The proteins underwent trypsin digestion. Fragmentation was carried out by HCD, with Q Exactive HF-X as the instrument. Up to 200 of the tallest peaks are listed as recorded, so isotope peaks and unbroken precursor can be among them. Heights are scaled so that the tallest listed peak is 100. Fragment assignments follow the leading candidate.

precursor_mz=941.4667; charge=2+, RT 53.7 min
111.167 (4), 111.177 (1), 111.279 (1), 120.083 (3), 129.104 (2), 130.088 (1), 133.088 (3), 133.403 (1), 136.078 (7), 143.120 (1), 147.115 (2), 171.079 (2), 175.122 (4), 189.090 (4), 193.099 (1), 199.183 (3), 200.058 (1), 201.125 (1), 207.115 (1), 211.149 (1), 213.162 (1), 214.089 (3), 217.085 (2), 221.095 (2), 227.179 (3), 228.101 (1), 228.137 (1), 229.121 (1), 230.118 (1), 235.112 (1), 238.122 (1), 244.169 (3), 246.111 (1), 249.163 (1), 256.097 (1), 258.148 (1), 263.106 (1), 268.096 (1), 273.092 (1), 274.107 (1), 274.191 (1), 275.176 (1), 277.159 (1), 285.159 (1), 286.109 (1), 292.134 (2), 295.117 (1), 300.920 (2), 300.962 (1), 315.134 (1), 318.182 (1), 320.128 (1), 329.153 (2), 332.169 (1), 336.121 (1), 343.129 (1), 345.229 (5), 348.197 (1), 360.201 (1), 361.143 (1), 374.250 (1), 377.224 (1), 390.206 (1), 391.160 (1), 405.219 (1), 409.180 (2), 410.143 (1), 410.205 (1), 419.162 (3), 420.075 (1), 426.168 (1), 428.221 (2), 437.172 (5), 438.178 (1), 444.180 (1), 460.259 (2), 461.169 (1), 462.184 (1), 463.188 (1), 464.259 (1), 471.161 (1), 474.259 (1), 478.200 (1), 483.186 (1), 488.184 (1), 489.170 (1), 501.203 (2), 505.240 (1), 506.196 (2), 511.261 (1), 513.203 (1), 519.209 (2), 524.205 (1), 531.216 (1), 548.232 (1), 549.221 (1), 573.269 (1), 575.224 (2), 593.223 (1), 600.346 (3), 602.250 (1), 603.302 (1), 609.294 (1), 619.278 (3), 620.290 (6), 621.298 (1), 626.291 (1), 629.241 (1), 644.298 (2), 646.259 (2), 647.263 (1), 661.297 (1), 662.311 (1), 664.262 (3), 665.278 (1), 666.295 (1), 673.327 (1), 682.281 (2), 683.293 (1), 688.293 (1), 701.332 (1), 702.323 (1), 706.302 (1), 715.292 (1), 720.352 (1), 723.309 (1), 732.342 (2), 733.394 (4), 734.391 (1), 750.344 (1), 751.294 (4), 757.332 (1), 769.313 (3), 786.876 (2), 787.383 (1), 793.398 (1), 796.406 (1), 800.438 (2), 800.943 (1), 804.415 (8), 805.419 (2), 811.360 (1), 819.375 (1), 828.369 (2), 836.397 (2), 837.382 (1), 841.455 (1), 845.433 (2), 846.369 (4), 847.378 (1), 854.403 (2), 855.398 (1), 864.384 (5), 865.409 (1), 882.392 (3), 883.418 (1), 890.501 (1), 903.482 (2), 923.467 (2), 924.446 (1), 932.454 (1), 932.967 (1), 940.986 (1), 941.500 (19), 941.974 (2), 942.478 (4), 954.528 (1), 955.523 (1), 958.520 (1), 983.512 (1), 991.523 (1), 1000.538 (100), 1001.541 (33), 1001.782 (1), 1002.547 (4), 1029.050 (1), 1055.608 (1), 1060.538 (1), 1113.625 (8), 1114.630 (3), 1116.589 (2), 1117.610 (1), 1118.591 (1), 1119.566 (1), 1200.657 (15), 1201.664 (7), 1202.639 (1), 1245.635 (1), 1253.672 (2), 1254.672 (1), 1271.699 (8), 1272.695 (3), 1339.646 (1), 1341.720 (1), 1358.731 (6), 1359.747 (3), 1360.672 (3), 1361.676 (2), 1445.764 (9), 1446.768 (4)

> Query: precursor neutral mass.
Mass (neutral) 1880.919 Da, computed as (m/z − 1.00728) × 2.

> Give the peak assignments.
1000.538 y9, 1001.541 y9 13C, 1200.657 y11, 1445.764 y14, 804.415 y7, 1113.625 y10, 1271.699 y12, 1201.664 y11 13C, 136.078 immonium Y, 620.290 y5, 1358.731 y13, 864.384 b9-H2O, 345.229 y3, 437.172 b4, 189.090 internal TS, 175.122 y1, 751.294 b8-H2O, 1002.547 y9 13C2, 1446.768 y14 13C, 1114.630 y10 13C, 664.262 b7-H2O, 1272.695 y12 13C, 419.162 b4-H2O, 769.313 b8, 882.392 b9, 506.196 b5-H2O, 217.085 internal N(deam)T, 171.079 internal TS-H2O, 682.281 b7, 854.403 a9, 805.419 y7 13C, 409.180 a4, 221.095 b2, 903.482 y8, 460.259 y4, 274.107 internal GN(deam)T, 438.178 b4 13C, 228.101 internal SSA-H2O, 932.454 p-H2O++, 983.512 y9-NH3, 524.205 b5, 256.097 internal GN(deam)T-H2O, 246.111 internal SSA, 621.298 y5 13C, 336.121 b3, 201.125 internal SI, 855.398 a9 13C, 274.191 y2, 193.099 a2, 211.149 internal IP, 361.143 internal GN(deam)TS

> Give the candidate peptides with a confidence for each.
YGN(deam)TSSASIPVALC(cam)DAVR [95%]

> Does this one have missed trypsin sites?
None were missed.